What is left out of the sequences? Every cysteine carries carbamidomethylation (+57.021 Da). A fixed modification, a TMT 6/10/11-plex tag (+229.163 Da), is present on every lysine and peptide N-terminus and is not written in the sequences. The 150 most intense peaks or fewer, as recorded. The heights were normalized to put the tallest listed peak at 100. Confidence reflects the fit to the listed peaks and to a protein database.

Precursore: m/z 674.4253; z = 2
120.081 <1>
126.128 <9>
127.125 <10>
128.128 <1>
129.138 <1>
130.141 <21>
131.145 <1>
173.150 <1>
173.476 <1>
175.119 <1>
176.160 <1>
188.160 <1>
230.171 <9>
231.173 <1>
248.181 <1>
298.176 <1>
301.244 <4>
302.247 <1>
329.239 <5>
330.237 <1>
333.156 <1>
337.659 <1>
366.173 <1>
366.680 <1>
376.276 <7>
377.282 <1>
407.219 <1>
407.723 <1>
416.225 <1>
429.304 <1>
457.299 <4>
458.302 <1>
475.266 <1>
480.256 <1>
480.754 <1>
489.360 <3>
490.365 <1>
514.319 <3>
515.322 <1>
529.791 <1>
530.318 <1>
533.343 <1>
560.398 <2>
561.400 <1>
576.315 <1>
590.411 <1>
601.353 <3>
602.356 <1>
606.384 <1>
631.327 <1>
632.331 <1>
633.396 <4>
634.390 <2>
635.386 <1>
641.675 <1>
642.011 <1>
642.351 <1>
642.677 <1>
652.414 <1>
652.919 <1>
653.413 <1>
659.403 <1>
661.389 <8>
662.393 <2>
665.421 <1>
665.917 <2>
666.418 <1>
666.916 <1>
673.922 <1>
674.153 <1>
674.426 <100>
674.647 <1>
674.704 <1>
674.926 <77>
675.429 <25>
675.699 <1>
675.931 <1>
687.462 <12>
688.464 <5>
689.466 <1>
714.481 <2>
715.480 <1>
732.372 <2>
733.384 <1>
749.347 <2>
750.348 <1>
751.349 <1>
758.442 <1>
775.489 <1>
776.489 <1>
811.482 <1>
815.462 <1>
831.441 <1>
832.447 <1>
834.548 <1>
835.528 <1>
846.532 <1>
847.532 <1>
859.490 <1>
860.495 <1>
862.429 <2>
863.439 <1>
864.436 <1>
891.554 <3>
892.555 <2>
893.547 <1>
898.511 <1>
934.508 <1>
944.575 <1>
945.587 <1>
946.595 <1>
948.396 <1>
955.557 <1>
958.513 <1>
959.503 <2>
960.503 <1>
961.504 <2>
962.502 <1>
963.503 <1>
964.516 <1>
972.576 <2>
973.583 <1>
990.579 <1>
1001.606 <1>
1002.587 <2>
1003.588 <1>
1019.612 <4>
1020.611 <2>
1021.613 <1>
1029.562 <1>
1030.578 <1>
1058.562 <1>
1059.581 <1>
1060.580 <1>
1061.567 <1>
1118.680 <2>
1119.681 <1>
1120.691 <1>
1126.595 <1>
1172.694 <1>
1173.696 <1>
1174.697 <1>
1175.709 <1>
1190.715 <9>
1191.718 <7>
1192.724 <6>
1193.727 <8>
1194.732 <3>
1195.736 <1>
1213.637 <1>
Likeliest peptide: VQGFPTIK
Assignment confidence: 99%
Modifications: only the fixed ones; Theoretical neutral mass: 1346.8328 Da; Backbone bonds with an ion: 7 of 7; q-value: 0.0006; Protein: protein disulfide-isomerase (CHLRE_07g328150v5, A8IHI1)
Peak assignments: immonium F at 120.08 | reporter at 126.13 | reporter at 127.13 | reporter at 128.13 | reporter at 129.14 | reporter at 130.14 | reporter at 131.15 | intact tag at 230.17 | intact tag isotope at 231.17 | a1 at 301.24 | a1 isotope at 302.25 | b1 at 329.24 | QGF internal at 333.16 | y1 at 376.28 | y1 isotope at 377.28 | a2 at 429.30 | b2 at 457.30 | b2 isotope at 458.30 | y2 at 489.36 | y2 isotope at 490.37 | b3 at 514.32 | b3 isotope at 515.32 | y3 at 590.41 | a4 at 633.40 | b4 at 661.39 | b4 isotope at 662.39 | prec-H2O(2+) at 665.42 | prec-NH3(2+) at 665.92 | prec-NH3(2+) isotope at 666.42 | prec-NH3(2+) 2nd isotope at 666.92 | prec(2+) at 674.43 | prec(2+) isotope at 674.93 | prec(2+) 2nd isotope at 675.43 | prec(2+) 3rd isotope at 675.93 | y4 at 687.46 | y4 isotope at 688.46 | y4 2nd isotope at 689.47 | b5 at 758.44 | b6 at 859.49 | b6 isotope at 860.50 | y6 at 891.55 | y6 isotope at 892.56 | a7 at 944.58 | a7 isotope at 945.59 | a7 2nd isotope at 946.60 | b7 at 972.58 | b7 isotope at 973.58 | y7-H2O at 1001.61 | y7-NH3 at 1002.59 | y7-NH3 isotope at 1003.59 | y7 at 1019.61 | y7 isotope at 1020.61 | y7 2nd isotope at 1021.61

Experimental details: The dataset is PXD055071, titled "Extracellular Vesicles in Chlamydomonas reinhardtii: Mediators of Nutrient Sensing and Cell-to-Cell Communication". Sample origin: Chlamydomonas reinhardtii. Experimental condition: material: extracellular vesicles from culture medium. Proteins were digested with trypsin. Spectra were acquired by HCD fragmentation; the instrument was Orbitrap Fusion.